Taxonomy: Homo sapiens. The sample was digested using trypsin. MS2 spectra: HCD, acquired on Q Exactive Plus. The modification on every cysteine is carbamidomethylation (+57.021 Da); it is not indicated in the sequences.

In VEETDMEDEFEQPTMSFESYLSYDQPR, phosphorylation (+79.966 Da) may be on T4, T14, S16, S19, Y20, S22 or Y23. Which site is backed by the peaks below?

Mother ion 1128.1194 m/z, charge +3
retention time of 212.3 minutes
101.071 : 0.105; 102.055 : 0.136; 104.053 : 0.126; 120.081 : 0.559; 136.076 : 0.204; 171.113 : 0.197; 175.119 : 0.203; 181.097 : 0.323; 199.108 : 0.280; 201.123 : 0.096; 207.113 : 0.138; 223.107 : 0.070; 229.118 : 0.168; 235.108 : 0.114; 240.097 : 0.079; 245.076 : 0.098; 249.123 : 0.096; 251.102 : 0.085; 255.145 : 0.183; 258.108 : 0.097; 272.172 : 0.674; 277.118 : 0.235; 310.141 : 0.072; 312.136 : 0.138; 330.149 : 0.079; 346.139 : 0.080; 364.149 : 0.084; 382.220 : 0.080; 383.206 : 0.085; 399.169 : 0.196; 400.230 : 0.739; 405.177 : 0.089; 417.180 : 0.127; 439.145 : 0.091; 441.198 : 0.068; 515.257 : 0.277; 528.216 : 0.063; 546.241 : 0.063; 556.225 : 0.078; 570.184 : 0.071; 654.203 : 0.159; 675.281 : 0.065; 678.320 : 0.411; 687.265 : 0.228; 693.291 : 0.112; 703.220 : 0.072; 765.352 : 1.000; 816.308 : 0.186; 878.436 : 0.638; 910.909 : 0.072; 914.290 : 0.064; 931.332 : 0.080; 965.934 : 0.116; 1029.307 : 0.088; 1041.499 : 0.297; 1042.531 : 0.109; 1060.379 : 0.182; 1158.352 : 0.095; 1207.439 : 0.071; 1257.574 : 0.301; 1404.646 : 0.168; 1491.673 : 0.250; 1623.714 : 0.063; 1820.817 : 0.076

The site is T4: VEET[Phospho]DMEDEFEQPTMSFESYLSYDQPR. Take b_5 at 654.203, b_8 at 1029.307 and b_9 at 1158.352: this evidence fits T4 and not T14. Ion evidence (b_5 at 654.203, b_9 at 1158.352 and y_12 at 1491.673) fits T4, not S16. The observation of y_10 at 1257.574, y_11 at 1404.646 and y_12 at 1491.673 is consistent with T4 and inconsistent with S19.

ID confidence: secure
Ion assignments: y_6 (765.352) | y_3 (400.230) | y_2 (272.172) | y_7 (878.436) | Imm-F (120.081) | y_5 (678.320) | internal-PT-18 (181.097) | y_10 (1257.574) | y_8 (1041.499) | internal-PT (199.108) | y_4 (515.257) | y_12 (1491.673) | internal-EF (277.118) | b_6-98 (687.265) | Imm-Y (136.076) | y_1 (175.119) | internal-PT-28 (171.113) | b_7-98 (816.308) | y_2-17 (255.145) | b_9-98 (1060.379) | b_2 (229.118) | y_11 (1404.646) | b_5 (654.203) | internal-SF-28 (207.113) | internal-PTM-18 (312.136) | Imm-E (102.055) | internal-PTMS (417.180) | Imm-M (104.053) | y_16-18(2+) (965.934) | internal-SF (235.108) | internal-PTMSFE (693.291) | Imm-Q (101.071) | internal-ED (245.076) | internal-EQ (258.108) | y_4-18(2+) (249.123) | a_2 (201.123) | b_9 (1158.352) | internal-FEQ (405.177) | b_8 (1029.307) | internal-SY (251.102) | y_3-17 (383.206) | internal-SFE (364.149) | b_8-98 (931.332) | internal-SFE-18 (346.139) | y_3-18 (382.220) | internal-EQ-18 (240.097) | internal-PTM (330.149) | b_5-98 (556.225) | y_15 (1820.817) | y_15(2+) (910.909) | b_10-98 (1207.439) | internal-SY-28 (223.107) | b_4-98 (441.198) | b_7 (914.290)